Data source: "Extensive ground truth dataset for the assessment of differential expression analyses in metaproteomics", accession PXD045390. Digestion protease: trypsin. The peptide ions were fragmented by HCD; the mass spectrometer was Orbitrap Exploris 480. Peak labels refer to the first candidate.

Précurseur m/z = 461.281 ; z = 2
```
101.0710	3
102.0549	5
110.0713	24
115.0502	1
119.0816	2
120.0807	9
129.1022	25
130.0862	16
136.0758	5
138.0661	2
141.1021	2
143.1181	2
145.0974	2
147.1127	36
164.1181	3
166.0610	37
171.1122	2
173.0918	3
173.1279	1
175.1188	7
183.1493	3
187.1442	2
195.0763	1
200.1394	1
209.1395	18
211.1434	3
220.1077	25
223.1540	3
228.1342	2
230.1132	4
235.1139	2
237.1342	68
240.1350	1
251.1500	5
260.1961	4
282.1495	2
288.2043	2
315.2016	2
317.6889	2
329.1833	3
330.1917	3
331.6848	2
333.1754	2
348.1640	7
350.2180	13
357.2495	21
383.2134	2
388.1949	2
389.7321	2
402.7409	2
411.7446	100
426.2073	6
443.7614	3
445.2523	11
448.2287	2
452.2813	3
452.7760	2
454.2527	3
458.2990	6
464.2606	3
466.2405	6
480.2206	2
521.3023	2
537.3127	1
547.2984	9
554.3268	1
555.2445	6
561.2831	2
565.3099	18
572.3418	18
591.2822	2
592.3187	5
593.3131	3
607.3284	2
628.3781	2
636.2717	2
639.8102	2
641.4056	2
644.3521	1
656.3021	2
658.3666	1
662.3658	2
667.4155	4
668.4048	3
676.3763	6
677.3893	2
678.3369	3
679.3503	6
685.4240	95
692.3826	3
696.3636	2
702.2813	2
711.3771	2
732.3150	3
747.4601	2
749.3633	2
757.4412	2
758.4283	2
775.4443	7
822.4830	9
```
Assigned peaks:
- 147.1127: y1
- 260.1961: y2
- 357.2495: y3
- 458.2990: y4
- 572.3418: y5
- 685.4240: y6
- 822.4830: y7
- 411.7446: y7^2
- 237.1342: b2
- 350.2180: b3
- 464.2606: b4
- 565.3099: b5
- 662.3658: b6
- 331.6848: b6^2
- 775.4443: b7
- 129.1022: y1-H2O
- 130.0862: y1-NH3
- 554.3268: y5-H2O
- 667.4155: y6-H2O
- 402.7409: y7-H2O^2
- 547.2984: b5-H2O
- 644.3521: b6-H2O
- 757.4412: b7-H2O
- 209.1395: a2
- 537.3127: a5
- 183.1493: int. PI-CO
- 200.1394: int. LN-CO
- 211.1434: int. PI
- 223.1540: int. HL-CO
- 228.1342: int. LN
- 251.1500: int. HL
- 329.1833: int. LNT
- 466.2405: int. HLNT
- 110.0713: Imm-H
Proposed sequence: VHLNTPIK
Match confidence: 0.99
Also possible: none
Modifications: none
Chemical formula: C42H72N12O11
Calculated monoisotopic mass: 920.5444 Da
Intensity explained: 68%
Peptide ends: one end was not made by the enzyme
Order not shown by the fragments: none